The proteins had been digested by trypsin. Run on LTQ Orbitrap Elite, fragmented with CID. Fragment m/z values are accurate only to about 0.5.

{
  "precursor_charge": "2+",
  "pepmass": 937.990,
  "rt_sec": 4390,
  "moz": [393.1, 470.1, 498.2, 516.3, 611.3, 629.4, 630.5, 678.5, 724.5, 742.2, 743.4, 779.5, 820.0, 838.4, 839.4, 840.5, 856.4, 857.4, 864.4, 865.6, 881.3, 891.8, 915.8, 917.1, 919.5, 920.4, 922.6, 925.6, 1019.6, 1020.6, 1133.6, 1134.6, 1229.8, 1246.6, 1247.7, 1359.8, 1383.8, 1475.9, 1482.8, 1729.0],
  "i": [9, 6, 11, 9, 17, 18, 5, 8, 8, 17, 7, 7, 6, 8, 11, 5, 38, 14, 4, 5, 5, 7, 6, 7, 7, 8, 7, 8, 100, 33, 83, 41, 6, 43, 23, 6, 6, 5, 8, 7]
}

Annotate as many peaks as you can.
ion	m/z
y3	393.1
b5-H2O	498.2
b5	516.3
b6-H2O	611.3
b6	629.4
b6 M+1	630.5
y6	678.5
b7-H2O	724.5
b7	742.2
b7 M+1	743.4
y7	779.5
b8-H2O or y15²⁺	838.4
b8-NH3	839.4
b8-NH3 M+1	840.5
b8	856.4
b8 M+1	857.4
y16²⁺	881.3
y8	922.6
a9	925.6
y9	1019.6
y9 M+1	1020.6
y10	1133.6
y10 M+1	1134.6
y11-NH3	1229.8
y11	1246.6
y11 M+1	1247.7
y12	1359.8
b13	1383.8
b14	1482.8
b16	1729.0

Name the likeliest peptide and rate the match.
1. ISAEDIINPE[Methyl]TGEVFVK: 85%

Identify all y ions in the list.
y3, y6, y7, y8, y9, y10, y11, y12 and y16.

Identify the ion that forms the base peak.
The ion at m/z 1019.6 is y9, corresponding to the last 9 residues (PETGEVFVK), charge 1+.

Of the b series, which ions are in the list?
b5, b6, b7, b8, b13, b14 and b16.